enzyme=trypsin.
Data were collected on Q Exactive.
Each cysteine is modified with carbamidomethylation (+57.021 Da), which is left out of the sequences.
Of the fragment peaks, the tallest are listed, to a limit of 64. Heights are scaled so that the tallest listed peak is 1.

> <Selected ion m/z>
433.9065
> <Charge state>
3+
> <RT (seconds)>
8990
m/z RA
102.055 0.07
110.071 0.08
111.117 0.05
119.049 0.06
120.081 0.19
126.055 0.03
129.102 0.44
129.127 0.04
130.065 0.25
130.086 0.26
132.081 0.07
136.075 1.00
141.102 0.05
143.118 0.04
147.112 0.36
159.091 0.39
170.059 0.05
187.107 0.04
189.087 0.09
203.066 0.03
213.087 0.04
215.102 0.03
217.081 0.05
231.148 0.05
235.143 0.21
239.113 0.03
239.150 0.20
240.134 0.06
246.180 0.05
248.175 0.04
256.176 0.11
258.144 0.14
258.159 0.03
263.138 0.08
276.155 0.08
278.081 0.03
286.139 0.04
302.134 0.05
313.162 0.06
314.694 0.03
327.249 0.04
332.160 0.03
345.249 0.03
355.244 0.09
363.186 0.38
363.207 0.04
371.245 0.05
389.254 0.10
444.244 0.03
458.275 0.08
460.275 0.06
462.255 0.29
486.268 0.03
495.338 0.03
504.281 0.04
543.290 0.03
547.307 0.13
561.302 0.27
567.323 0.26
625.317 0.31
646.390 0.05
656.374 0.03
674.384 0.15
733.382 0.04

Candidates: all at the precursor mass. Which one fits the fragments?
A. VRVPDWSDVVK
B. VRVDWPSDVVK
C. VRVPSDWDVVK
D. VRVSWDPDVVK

Option A. The matched b and y ions number 9 for A, 7 for B, 6 for C and 6 for D.

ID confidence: confident, 99%
Matched peaks: {"y1-H2O": 129.102, "imm. W": 159.091, "y1": 147.112, "y1-NH3": 130.086, "b5": 567.323, "b2-NH3": 239.150, "b2-NH3 2+": 120.081, "y5": 547.307, "b2": 256.176, "b3": 355.244, "y4": 460.275, "y2": 246.180, "internal-SDV": 302.134, "a3": 327.249, "y6": 733.382, "y3": 345.249}
Looks chimeric with: KFLDGIYVSEK [z=3] - y2 276.155, y3 363.186, b3 389.254, y4 462.255, b4 504.281, b5 561.302, y5 625.317, b6 674.384